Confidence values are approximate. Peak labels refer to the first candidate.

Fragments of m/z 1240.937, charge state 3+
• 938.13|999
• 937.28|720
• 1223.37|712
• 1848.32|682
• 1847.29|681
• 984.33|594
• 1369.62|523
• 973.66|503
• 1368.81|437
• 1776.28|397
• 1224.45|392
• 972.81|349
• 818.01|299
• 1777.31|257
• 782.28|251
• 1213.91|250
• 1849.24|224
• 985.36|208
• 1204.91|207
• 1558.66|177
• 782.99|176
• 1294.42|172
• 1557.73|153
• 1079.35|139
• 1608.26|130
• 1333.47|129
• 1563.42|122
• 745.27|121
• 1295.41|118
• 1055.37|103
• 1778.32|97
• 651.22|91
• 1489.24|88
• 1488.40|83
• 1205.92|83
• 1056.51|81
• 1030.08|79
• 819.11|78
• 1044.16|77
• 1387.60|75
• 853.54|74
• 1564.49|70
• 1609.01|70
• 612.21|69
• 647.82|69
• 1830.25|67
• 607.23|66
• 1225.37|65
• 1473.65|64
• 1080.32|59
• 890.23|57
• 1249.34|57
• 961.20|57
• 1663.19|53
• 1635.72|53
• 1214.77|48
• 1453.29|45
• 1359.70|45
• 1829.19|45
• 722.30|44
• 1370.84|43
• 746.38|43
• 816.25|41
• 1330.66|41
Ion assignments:
* 745.27 = y7+
* 816.25 = y8+
* 984.33 = y10+
* 1055.37 = y11+
* 1223.37 = y13+
* 612.21 = y13++
* 1294.42 = y14+
* 647.82 = y14++
* 1563.42 = y17+
* 782.28 = y17++
* 818.01 = y18++
* 853.54 = y19++
* 937.28 = y21++
* 1330.66 = y29++
* 1387.60 = y30++
* 1473.65 = y32++
* 1557.73 = y34++
* 1608.26 = y35++
* 607.23 = b5+
* 1079.35 = b22++
* 1213.91 = b25++
* 1249.34 = b26++
* 1333.47 = b28++
* 1369.62 = b29++
* 1453.29 = b31++
* 1488.40 = b32++
* 1204.91 = b25-H2O++
* 972.81 = y22++ or b19++
* 746.38 = y7+ isotope
* 985.36 = y10+ isotope
* 1056.51 = y11+ isotope
* 1224.45 = y13+ isotope
* 1295.41 = y14+ isotope
* 1564.49 = y17+ isotope
First choice: N(deam)GFWTPATANAQC(cam)DGALAPAAAPTAAPAAPAAPVVSSEK (90%)
Elemental formula: C163H250N44O54S
Monoisotopic mass: 3719.7890 Da
Neutral mass: 3719.789 Da

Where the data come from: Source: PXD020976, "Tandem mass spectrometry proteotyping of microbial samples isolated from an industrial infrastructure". Proteins were digested with trypsin. The mass spectrometer was LTQ Orbitrap. The fragment scans are low resolution (about ±0.5 m/z).